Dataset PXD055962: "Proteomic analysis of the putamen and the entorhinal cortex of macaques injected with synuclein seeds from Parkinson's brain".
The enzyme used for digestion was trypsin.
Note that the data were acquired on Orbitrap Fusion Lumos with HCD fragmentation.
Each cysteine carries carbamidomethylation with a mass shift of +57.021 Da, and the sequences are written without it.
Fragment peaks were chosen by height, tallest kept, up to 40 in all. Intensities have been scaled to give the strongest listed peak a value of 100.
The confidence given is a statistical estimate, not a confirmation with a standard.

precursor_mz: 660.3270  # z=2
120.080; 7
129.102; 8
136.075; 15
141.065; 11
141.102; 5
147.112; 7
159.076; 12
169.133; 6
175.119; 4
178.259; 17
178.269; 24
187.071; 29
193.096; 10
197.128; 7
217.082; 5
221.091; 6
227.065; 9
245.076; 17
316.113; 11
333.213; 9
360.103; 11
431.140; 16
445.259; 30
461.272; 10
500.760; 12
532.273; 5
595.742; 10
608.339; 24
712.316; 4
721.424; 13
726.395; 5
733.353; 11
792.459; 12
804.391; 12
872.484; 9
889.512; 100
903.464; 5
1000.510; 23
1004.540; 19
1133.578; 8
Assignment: ADEDPALFQSVK
Estimated probability: 0.99
Mods: none
Theoretical neutral mass: 1318.6405 Da
Intensity explained: 66%
Cleavages seen: 9 of 11
Neutral mass: 1318.639 Da
Marked peaks: 147.112 is y1, 333.213 is y3, 461.272 is y4, 608.339 is y5, 721.424 is y6, 792.459 is y7, 889.512 is y8, 445.259 is y8²⁺, 1004.540 is y9, 1133.578 is y10, 187.071 is b2, 316.113 is b3, 431.140 is b4, 712.316 is b7, 129.102 is y1-H2O, 872.484 is y8-NH3, 159.076 is a2, 217.082 is internal-DE-CO, 227.065 is internal-DE-H2O, 245.076 is internal-DE, 360.103 is internal-DED, 120.080 is F immonium